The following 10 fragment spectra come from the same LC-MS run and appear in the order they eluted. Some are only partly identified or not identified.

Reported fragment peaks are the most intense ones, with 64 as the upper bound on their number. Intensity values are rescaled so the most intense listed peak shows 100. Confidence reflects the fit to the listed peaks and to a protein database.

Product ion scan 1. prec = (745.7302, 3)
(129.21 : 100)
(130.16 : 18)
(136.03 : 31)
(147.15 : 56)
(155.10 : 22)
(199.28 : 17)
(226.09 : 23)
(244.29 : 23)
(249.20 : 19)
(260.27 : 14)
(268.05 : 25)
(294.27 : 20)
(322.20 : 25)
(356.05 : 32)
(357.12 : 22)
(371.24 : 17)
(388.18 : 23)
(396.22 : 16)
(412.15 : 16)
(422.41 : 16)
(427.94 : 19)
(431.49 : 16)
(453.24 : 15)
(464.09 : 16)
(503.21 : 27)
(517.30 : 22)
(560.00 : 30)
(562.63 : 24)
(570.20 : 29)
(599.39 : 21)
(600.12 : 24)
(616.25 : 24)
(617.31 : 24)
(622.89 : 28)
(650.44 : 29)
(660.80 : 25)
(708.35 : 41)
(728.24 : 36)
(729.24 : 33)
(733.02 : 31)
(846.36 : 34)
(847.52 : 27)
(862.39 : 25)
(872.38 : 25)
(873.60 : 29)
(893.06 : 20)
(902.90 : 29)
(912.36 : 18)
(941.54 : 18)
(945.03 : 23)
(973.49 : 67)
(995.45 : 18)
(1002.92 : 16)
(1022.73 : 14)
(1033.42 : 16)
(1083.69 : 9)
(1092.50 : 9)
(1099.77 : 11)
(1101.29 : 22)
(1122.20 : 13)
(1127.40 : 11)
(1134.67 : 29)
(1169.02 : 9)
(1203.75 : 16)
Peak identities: {"147.15": "y1", "260.27": "y2", "388.18": "y3", "503.21": "y4", "616.25": "y5", "973.49": "y8", "155.10": "b2", "268.05": "b3", "396.22": "b4", "708.35": "b8", "862.39": "b10", "1033.42": "b13", "517.30": "b13²⁺", "1134.67": "b14", "622.89": "b15-H2O²⁺", "872.38": "y7 or y18²⁺"}
Peptide call: GPLKPSAGPGGGGTQTQQIN(+0.98)QLK
Est. probability: 80%
Alternatives: GPLKPSAGPGGGGTQTQQINQ(+0.98)LK 15%
Localization is not certain.
Protein's organism: Xenopus laevis; Observed mass: 2234.169 Da

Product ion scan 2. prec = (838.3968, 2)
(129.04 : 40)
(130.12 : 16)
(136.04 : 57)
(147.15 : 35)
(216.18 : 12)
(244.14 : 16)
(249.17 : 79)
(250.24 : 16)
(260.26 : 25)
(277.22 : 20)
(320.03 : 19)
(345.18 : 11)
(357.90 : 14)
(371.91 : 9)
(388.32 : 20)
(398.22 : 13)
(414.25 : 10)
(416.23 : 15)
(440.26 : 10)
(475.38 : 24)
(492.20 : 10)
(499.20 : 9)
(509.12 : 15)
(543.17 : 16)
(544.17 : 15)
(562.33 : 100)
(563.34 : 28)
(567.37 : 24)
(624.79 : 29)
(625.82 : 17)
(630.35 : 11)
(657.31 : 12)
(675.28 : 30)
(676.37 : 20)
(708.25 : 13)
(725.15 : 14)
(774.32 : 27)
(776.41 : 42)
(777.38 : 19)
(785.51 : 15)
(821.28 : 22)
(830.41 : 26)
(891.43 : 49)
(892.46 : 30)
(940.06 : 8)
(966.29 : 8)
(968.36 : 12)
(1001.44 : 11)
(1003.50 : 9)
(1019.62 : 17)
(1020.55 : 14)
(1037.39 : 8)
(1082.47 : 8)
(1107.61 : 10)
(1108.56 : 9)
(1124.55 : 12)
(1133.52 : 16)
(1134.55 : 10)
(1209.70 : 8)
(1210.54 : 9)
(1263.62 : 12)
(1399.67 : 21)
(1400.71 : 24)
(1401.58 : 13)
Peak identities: {"147.15": "y1", "260.26": "y2", "388.32": "y3", "475.38": "y4", "562.33": "y5", "675.28": "y6", "776.41": "y7", "891.43": "y8", "1019.62": "y9", "1133.52": "y10", "567.37": "y10²⁺", "624.79": "y11²⁺", "1399.67": "y12", "277.22": "b2", "543.17": "b4", "657.31": "b5", "1001.44": "b8", "129.04": "y1-H2O", "249.17": "a2", "563.34": "y5 iso1", "777.38": "y7 iso1", "892.46": "y8 iso1", "1020.55": "y9 iso1", "1134.55": "y10 iso1"}
Peptide call: YIC(+47.98)DNQDTISSKLK
Est. probability: 90%
Formula: C69H114N18O28S; Matched intensity: 55%; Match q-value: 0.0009; Protein's organism: Bos taurus; Observed mass: 1674.779 Da; Order taken from the database: Y1-I2

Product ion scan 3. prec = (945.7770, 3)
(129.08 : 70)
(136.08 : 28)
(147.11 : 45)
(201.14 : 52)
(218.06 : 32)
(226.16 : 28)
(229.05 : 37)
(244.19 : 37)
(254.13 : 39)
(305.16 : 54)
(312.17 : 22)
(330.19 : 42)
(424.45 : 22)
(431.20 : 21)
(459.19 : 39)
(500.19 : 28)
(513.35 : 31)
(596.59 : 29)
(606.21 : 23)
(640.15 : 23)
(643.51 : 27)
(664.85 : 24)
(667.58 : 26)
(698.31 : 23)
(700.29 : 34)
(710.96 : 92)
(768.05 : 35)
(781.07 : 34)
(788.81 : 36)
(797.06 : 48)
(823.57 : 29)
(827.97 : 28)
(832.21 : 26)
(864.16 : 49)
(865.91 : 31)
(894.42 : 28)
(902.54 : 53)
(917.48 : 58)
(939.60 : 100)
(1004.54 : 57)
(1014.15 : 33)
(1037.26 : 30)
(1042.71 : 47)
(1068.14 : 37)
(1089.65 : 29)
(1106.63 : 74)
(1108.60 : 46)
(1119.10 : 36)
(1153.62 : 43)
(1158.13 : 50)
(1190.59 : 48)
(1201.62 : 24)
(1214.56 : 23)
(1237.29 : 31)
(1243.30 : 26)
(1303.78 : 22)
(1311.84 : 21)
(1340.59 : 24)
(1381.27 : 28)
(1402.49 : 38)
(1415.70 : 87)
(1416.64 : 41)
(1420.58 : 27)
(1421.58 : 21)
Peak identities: {"147.11": "y1", "218.06": "y2", "305.16": "y3", "917.48": "y8", "1004.54": "y9", "1190.59": "y10", "1415.70": "y12", "1042.71": "y18²⁺", "1106.63": "y19²⁺", "229.05": "b2", "330.19": "b3", "1420.58": "b12", "710.96": "b12²⁺", "823.57": "b14²⁺", "129.08": "y1-H2O", "312.17": "b3-H2O", "606.21": "b5-H2O", "201.14": "a2", "459.19": "b4-H2O or y8²⁺", "1416.64": "y12 iso1", "1421.58": "b12 iso1"}
Peptide call: VETFFKDDAN(+0.98)HDPQWSEEQLISAK
Est. probability: 80%
Alternatives: another sequence or form 20%
Observed mass: 2834.309 Da

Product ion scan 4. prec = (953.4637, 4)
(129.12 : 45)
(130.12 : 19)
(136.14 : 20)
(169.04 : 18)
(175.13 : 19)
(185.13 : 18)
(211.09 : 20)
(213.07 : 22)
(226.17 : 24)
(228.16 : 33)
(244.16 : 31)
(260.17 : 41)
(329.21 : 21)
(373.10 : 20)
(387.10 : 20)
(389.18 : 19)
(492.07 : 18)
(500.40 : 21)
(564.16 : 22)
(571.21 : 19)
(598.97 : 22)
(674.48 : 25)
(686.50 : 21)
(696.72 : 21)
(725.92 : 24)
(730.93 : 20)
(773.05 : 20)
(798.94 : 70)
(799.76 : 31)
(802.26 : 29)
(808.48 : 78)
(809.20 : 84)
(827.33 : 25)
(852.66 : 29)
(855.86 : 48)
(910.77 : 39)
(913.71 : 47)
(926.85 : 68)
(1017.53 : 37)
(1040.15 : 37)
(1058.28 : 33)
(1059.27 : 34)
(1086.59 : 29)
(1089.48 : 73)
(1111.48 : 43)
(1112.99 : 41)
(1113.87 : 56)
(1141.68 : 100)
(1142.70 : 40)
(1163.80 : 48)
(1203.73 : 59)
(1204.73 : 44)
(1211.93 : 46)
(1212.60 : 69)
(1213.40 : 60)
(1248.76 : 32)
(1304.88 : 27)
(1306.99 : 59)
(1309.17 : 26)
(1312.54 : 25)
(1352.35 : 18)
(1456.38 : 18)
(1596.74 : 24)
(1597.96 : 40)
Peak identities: {"260.17": "y2", "500.40": "y9²⁺", "1112.99": "y10", "1211.93": "y11", "1597.96": "y15", "1058.28": "y20²⁺", "1212.60": "y23²⁺", "809.20": "y23³⁺", "228.16": "b2", "329.21": "b3", "129.12": "y1-H2O"}
Peptide call: VQTPDMTTQEAANPPDTAMTLPSDSVIN(+0.98)AHAIMTLK
Est. probability: 40%
Alternatives: VQTPDMTTQEAANPPDTAMTLPSDSVINAHAIMTLK via the M+1 peak 15%; VQTPDMTTQEAAN(+0.98)PPDTAMTLPSDSVINAHAIMTLK 10%; VQTPDMTTQ(+0.98)EAANPPDTAMTLPSDSVINAHAIMTLK 10%; another sequence or form 25%
Observed mass: 3809.826 Da

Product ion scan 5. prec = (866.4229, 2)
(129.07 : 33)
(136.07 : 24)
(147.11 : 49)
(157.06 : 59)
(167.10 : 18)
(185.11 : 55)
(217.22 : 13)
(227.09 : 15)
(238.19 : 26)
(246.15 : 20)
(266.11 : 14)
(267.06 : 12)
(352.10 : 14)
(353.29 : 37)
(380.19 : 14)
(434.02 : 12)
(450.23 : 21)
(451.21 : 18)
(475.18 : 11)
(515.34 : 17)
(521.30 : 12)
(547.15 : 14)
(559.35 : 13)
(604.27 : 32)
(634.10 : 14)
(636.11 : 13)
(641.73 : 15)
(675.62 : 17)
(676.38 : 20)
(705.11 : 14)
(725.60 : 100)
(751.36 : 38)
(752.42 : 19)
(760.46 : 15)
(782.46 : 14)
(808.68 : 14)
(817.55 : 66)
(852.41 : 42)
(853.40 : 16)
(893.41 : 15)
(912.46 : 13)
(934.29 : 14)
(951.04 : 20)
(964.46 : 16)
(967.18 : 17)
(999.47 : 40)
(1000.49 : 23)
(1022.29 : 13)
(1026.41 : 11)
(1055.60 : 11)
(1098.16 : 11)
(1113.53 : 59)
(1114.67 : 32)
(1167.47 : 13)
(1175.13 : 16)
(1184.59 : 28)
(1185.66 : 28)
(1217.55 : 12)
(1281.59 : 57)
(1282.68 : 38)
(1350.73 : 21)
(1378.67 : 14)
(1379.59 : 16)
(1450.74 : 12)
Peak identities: {"147.11": "y1", "246.15": "y2", "547.15": "y5", "604.27": "y6", "751.36": "y7", "852.41": "y8", "999.47": "y9", "1113.53": "y10", "1184.59": "y11", "1281.59": "y12", "185.11": "b2", "451.21": "b4", "129.07": "y1-H2O", "1350.73": "y13-H3PO4", "725.60": "y14-H3PO4²⁺", "167.10": "b2-H2O", "266.11": "b3-H2O", "353.29": "b4-H3PO4", "450.23": "b5-H3PO4", "521.30": "b6-H3PO4", "782.46": "b8-H3PO4", "964.46": "b9-NH3", "1167.47": "b11-H2O", "157.06": "a2", "817.55": "p-H3PO4²⁺", "752.42": "y7 iso1", "853.40": "y8 iso1", "1000.49": "y9 iso1", "1114.67": "y10 iso1", "1282.68": "y12 iso1"}
Peptide call: ALVS(+79.97)PANFTFGSDVVK
Est. probability: 95%
Formula: C76H119N18O26P; Matched intensity: 66%; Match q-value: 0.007; Protein's organism: Xenopus laevis; Observed mass: 1730.831 Da; Order taken from the database: A1-L2, V3-S4, S12-V14

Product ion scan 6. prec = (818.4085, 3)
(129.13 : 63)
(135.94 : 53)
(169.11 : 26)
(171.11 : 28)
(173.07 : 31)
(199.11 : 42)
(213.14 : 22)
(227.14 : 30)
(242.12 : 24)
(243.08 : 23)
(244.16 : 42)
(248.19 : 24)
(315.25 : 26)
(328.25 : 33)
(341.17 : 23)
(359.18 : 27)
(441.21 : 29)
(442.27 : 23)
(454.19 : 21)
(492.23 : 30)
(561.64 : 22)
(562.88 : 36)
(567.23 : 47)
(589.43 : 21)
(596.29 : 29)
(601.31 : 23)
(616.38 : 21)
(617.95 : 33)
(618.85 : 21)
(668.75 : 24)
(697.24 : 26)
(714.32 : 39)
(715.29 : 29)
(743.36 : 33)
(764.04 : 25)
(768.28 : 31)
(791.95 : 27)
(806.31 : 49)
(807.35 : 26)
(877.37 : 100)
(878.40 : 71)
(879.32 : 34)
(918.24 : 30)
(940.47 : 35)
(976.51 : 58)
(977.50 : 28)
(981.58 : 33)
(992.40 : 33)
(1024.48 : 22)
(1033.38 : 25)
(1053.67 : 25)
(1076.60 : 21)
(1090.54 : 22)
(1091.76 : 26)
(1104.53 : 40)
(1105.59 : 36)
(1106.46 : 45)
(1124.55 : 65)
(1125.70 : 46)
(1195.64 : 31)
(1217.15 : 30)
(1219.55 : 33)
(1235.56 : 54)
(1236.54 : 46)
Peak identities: {"248.19": "y2", "492.23": "y4", "806.31": "y7", "976.51": "y9", "1104.53": "y10", "454.19": "b4", "567.23": "b5", "714.32": "b6", "992.40": "b8", "1106.46": "b9", "1235.56": "b10", "129.13": "y1-H2O", "697.24": "b6-NH3", "877.37": "y8 or b7", "135.94": "immonium Y", "807.35": "y7 iso1", "977.50": "y9 iso1", "1236.54": "b10 iso1"}
Peptide call: IPNELFYDNELQVAANEMITK via the M+1 peak
Est. probability: 98%
Formula: C109H170N26O36S; Matched intensity: 36%; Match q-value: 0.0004; Observed mass: 2452.204 Da (M+1 peak); Order taken from the database: I1-E4, Y7-D8, V13-A14, A15-E17, M18-I19, T20-K21

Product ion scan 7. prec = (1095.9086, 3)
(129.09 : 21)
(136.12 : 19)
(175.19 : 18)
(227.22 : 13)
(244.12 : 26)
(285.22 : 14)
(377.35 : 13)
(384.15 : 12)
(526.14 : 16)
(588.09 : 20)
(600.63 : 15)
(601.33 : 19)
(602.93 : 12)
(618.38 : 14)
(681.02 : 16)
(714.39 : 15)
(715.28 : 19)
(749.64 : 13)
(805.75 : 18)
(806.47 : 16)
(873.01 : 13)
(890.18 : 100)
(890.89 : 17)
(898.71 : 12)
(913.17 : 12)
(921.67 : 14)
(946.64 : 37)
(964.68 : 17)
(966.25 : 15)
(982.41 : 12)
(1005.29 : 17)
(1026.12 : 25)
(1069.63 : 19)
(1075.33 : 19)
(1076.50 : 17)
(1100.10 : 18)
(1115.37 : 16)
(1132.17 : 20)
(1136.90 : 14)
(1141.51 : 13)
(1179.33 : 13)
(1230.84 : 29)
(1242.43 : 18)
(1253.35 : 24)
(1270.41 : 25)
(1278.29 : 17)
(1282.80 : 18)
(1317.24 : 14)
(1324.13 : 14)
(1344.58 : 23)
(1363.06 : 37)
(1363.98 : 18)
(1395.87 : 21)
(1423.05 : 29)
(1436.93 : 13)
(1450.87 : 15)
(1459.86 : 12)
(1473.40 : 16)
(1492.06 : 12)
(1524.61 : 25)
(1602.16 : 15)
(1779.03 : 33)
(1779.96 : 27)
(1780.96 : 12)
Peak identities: {"175.19": "y1", "601.33": "y5", "714.39": "y6", "964.68": "y8", "1395.87": "y13", "1779.03": "y17", "890.18": "y17²⁺", "946.64": "y18²⁺", "982.41": "y19²⁺", "1075.33": "y21²⁺", "1363.06": "y27²⁺", "285.22": "b3", "618.38": "b6", "1779.96": "y17 iso1"}
Peptide call: VANEFGSSQSEVSALPASQGSSTVHILSLLLR via the M+1 peak
Est. probability: 70%
Alternatives: VANEFGSSQSEVSALPASQ(+0.98)GSSTVHILSLLLR 15%; another sequence or form 15%
The 1 Da shift has two readings: isotope or deamidation.
Observed mass: 3284.704 Da (M+1 peak)

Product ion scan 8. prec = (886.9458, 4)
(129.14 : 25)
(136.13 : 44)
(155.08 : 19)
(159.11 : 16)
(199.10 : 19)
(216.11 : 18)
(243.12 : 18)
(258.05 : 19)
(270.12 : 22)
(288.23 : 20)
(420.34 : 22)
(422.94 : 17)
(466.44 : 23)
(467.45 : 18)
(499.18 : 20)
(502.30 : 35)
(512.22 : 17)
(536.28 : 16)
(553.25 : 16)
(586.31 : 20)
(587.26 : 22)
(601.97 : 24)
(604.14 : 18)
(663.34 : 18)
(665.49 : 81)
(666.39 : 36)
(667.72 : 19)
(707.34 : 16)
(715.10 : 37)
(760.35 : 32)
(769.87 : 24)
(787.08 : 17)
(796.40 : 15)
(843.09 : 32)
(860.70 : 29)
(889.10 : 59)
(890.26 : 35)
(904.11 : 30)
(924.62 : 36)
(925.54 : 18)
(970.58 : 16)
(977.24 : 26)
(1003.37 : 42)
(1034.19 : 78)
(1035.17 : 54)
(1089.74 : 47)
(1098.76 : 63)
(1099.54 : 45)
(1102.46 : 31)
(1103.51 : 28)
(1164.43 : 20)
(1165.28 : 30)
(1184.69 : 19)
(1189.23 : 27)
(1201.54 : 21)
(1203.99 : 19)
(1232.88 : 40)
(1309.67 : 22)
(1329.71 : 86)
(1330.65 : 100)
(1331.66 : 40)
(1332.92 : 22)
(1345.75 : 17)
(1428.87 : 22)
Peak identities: {"258.05": "y4²⁺", "422.94": "y7²⁺", "1232.88": "y11", "1329.71": "y12", "665.49": "y12²⁺", "1428.87": "y13", "796.40": "y14²⁺", "860.70": "y16²⁺", "889.10": "y17²⁺", "924.62": "y18²⁺", "1098.76": "y22²⁺", "604.14": "b6", "1003.37": "b10", "502.30": "b10²⁺", "1102.46": "b11", "1201.54": "b12", "977.24": "b21²⁺", "586.31": "b6-H2O", "1330.65": "b13-H2O", "904.11": "b19-H2O²⁺", "587.26": "b6-NH3 or y17-H2O³⁺", "715.10": "y13²⁺ or y6", "136.13": "immonium Y", "1331.66": "b13-H2O iso1"}
Peptide call: MSSQGISQIAVVM(+15.99)GSCTAGGAYVPAMADESIIVRK via the M+1 peak
Est. probability: 90%
Formula: C149H251N41O50S4; Matched intensity: 48%; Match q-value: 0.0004; Observed mass: 3543.754 Da (M+1 peak); Order taken from the database: M1-I6, S7-A10, G14-T17, G20-A21, A25-D28, E29-I31, I32-K35

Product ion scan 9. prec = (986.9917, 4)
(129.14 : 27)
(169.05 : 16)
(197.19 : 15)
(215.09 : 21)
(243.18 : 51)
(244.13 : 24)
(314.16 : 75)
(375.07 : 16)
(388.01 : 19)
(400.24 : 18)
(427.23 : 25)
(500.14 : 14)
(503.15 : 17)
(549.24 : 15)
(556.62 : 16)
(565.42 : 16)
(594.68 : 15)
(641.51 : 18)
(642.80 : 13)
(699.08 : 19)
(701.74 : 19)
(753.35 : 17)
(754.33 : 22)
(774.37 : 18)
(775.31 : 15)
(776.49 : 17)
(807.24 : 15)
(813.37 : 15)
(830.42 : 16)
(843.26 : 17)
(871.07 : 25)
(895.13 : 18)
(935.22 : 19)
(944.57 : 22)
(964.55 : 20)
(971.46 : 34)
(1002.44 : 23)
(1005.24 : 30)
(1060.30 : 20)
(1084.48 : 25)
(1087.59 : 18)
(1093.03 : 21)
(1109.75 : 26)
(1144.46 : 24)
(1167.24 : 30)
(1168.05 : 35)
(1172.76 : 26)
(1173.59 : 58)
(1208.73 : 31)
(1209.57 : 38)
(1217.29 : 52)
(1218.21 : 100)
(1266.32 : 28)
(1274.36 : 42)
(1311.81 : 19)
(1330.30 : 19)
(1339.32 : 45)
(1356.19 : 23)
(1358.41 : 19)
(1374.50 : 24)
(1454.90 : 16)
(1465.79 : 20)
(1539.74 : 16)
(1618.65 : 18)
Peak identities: {"503.15": "y4", "753.35": "y6", "830.42": "y13²⁺", "895.13": "y14²⁺", "944.57": "y15²⁺", "1109.75": "y18²⁺", "1167.24": "y19²⁺", "1217.29": "y20²⁺", "1274.36": "y21²⁺", "1374.50": "y23²⁺", "1173.59": "y31³⁺", "243.18": "b2", "314.16": "b3", "427.23": "b4", "971.46": "b19²⁺", "1539.74": "b28²⁺", "129.14": "y1-H2O", "1208.73": "y20-H2O²⁺", "215.09": "a2"}
Peptide call: LEALPVSSAEEAAEITDNTDVELMRTEYLLHEVQK via the M+1 peak
Est. probability: 60%
Alternatives: LEALPVSSAEEAAEITDNTDVELMRTEYLLHEVQ(+0.98)K 20%; LEALPVSSAEEAAEITDN(+0.98)TDVELMRTEYLLHEVQK 5%; another sequence or form 15%
Observed mass: 3943.938 Da (M+1 peak)

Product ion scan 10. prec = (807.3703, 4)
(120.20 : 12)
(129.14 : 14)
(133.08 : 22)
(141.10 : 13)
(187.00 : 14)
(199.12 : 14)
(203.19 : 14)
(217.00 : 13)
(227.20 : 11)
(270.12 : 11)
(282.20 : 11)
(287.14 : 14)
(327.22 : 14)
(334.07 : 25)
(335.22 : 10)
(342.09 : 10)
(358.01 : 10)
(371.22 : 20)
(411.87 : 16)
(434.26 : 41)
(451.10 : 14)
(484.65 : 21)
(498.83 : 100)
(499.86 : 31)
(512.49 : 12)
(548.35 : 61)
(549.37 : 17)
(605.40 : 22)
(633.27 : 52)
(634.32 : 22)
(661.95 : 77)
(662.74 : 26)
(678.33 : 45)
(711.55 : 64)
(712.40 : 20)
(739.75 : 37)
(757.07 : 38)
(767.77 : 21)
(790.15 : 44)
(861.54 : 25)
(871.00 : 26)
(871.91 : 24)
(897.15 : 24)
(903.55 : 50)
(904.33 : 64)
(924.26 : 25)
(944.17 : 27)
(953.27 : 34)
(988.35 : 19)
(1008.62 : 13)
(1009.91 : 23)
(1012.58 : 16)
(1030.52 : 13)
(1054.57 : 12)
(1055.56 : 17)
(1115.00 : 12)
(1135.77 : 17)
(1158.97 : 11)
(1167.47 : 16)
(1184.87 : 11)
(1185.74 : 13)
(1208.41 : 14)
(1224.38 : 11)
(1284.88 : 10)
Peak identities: {"203.19": "y2", "371.22": "y4", "1012.58": "y9", "1224.38": "y11", "434.26": "b7²⁺", "498.83": "b8²⁺", "548.35": "b9²⁺", "1208.41": "b10", "661.95": "b11²⁺", "711.55": "b12²⁺", "767.77": "b13²⁺", "129.14": "a1", "633.27": "y6 or b5", "120.20": "immonium F"}
Peptide call: REEAFPHEVINVLADAPNPDDPEDFPALA and a calcium ion in place of two protons (+37.947 Da), position not fixed by the fragments
Est. probability: 90%
Observed mass: 3225.452 Da

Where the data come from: Source species: Xenopus laevis. Recorded for this sample: material: egg extract; extract: biotinylated H3.3 N-terminal tail peptide pull-down, streptavidin beads. Cleaved with trypsin. Fragment spectra were generated by HCD and measured on Orbitrap Fusion. Fragments were measured at unit resolution, so match them within 0.5 m/z.